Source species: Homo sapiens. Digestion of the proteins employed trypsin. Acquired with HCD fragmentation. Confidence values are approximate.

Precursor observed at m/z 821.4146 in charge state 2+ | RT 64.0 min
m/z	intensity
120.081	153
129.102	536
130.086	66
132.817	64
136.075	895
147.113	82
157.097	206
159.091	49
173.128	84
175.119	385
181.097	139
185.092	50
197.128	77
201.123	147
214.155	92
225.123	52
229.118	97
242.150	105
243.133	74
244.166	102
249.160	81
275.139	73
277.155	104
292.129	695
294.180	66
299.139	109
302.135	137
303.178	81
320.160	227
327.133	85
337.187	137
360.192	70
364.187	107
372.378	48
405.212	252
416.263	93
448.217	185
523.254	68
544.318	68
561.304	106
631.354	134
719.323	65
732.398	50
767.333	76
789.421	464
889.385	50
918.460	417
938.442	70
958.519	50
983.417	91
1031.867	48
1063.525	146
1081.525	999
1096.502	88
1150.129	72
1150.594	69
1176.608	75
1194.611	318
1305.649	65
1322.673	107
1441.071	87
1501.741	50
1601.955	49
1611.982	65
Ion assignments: y(9) (1081.525), Imm-Y (136.075), internal-YQ (292.129), a(1) (129.102), y(7) (789.421), y(8) (918.460), y(1) (175.119), y(10) (1194.611), internal-YQI (405.212), b(2) (320.160), b(1) (157.097), b(3) (448.217), y(9)-H2O (1063.525), y(5) (631.354), y(11) (1322.673), b(4) (561.304), internal-QI (242.150), internal-IY (277.155), y(3) (416.263), internal-QI-CO (214.155), y(2) (303.178), internal-IY-CO (249.160), y(10)-H2O (1176.608), y(4) (544.318), y(11)-NH3 (1305.649), y(6) (732.398)
Peptide call: [Carbamyl]-IYQIYEGTSQIQR
Reliability: 99%
Error: -0.7 ppm; Matched intensity: 69%; Cleavages seen: 12 of 12; Protein match: Medium-chain specific acyl-CoA dehydrogenase, mitochondrial (ACADM, P11310); Protein positions: 396-408; Organism: Homo sapiens